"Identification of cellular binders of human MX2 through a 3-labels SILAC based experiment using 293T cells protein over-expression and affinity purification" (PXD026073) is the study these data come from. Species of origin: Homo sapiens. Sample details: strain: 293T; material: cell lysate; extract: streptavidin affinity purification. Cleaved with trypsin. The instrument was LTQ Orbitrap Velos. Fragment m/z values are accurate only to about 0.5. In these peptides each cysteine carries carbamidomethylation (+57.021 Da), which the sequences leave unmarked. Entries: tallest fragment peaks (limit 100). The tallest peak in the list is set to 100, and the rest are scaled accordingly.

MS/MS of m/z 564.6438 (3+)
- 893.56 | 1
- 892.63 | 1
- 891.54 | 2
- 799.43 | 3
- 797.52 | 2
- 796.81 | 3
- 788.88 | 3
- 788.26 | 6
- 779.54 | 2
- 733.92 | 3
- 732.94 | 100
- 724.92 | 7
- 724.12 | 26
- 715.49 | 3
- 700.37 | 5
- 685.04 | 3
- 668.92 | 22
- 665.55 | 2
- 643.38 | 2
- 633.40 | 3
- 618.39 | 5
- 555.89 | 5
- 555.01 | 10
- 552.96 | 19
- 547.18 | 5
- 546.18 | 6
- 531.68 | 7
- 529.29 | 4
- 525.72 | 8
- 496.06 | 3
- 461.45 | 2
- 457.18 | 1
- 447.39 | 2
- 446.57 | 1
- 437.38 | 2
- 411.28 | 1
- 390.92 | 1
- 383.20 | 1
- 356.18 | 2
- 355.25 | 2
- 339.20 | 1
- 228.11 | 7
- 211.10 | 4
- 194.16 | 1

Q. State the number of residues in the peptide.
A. 15 residues.

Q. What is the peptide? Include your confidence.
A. VQQTVQDLFGR(+10)APSK(+8) [firm, 99%]

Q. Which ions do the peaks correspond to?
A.
b2-NH3 211.10
b2 228.11
y11²⁺ 618.39
y6 633.40
y13-H2O²⁺ 724.12
y13²⁺ 732.94
b7 799.43

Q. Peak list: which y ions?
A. y6, y11 and y13.